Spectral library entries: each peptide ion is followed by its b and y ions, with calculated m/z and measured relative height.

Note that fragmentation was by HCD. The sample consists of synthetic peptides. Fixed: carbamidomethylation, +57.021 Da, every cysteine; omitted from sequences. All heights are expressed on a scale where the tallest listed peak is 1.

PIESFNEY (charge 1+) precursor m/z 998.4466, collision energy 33
211.144;0.860 "b2"
340.187;1.000 "b3"
425.167;0.050 "y3"
427.219;0.680 "b4"
574.287;0.120 "b5"
688.330;0.250 "b6"
817.373;0.200 "b7"

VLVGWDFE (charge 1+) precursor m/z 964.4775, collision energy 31
148.060;0.060 "y1"
213.160;1.000 "b2"
295.129;0.550 "y2"
312.228;0.200 "b3"
369.250;0.230 "b4"
410.156;0.140 "y3"
555.329;0.080 "b5"
596.235;0.160 "y4"
653.257;0.080 "y5"
670.356;0.160 "b6"
752.325;0.150 "y6"

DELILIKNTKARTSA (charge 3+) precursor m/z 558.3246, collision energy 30
245.077;0.660 "b2"
358.161;0.370 "b3"
424.733;0.040 "y8++"
434.236;0.020 "y4"
471.245;0.080 "b4"
488.780;0.210 "y9++"
505.273;0.090 "y5"
545.322;0.330 "y10++"
584.329;0.030 "b5"
601.864;1.000 "y11++"
633.368;0.040 "y6"
658.406;0.860 "y12++"
714.948;0.500 "y13++"
734.416;0.040 "y7"
848.458;0.090 "y8"
976.553;0.050 "y9"
1089.637;0.020 "y10"

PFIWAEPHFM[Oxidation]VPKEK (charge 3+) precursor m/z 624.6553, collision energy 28
147.113;0.080 "y1"
245.128;1.000 "b2"
276.155;0.080 "y2"
358.213;0.300 "b3"
404.250;0.010 "y3"
447.741;0.020 "y7++"
489.745;0.030 "b8++"
501.303;0.190 "y4"
516.271;0.070 "y8++"
544.292;0.060 "b4"
564.797;0.590 "y9++"
600.372;0.030 "y5"
615.329;0.060 "b5"
629.318;0.070 "y10++"
636.797;0.010 "b10++"
664.837;0.280 "y11++"
744.372;0.100 "b6"
747.407;0.060 "y6"
757.877;0.810 "y12++"
798.905;0.020 "b13++"
814.419;0.720 "y13++"
863.427;0.020 "b14++"
887.953;0.220 "y14++"
894.475;0.090 "y7"
1031.534;0.020 "y8"
1128.587;0.180 "y9"
1257.630;0.020 "y10"
1328.667;0.030 "y11"

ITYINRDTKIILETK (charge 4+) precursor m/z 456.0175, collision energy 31
147.113;0.360 "y1"
215.139;0.290 "b2"
248.160;1.000 "y2"
302.189;0.040 "y5++"
358.731;0.020 "y6++"
377.203;0.180 "y3"
378.202;0.060 "b3"
422.779;0.120 "y7++"
444.261;0.040 "y11+++"
473.303;0.560 "y8++"
481.956;0.100 "y12+++"
482.289;0.060 "b12+++"
490.287;0.540 "y4"
491.286;0.120 "b4"
536.310;0.550 "y13+++"
553.304;0.270 "b9++"
569.993;1.000 "y14+++"
603.371;0.730 "y5"
609.846;0.120 "b10++"
665.888;0.360 "y11++"
666.388;0.310 "b11++"
716.455;0.690 "y6"
722.430;0.880 "y12++"
722.930;0.650 "b12++"
803.962;0.110 "y13++"
844.550;0.030 "y7"
1105.600;0.020 "b9"

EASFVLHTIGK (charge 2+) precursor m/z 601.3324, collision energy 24
147.113;0.120 "y1"
201.087;0.300 "b2"
204.134;0.470 "y2"
288.119;0.190 "b3"
317.218;0.120 "y3"
384.242;0.060 "y7++"
418.266;0.290 "y4"
435.187;0.110 "b4"
457.777;0.170 "y8++"
501.293;0.880 "y9++"
534.256;0.140 "b5"
536.811;0.310 "y10++"
555.325;0.590 "y5"
647.340;0.050 "b6"
668.409;1.000 "y6"
767.477;0.620 "y7"
784.399;0.110 "b7"
885.446;0.080 "b8"
914.546;0.330 "y8"
998.531;0.120 "b9"
1001.578;0.500 "y9"
1055.552;0.090 "b10"
1072.615;0.030 "y10"

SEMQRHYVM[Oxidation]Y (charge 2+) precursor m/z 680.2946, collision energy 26
329.117;0.400 "y2"
428.185;0.100 "y3"
466.706;0.200 "b7++"
516.240;0.500 "b8++"
572.257;0.200 "y8++"
589.758;1.000 "b9++"
769.341;0.200 "b6"
932.404;0.200 "b7"
1031.473;0.500 "b8"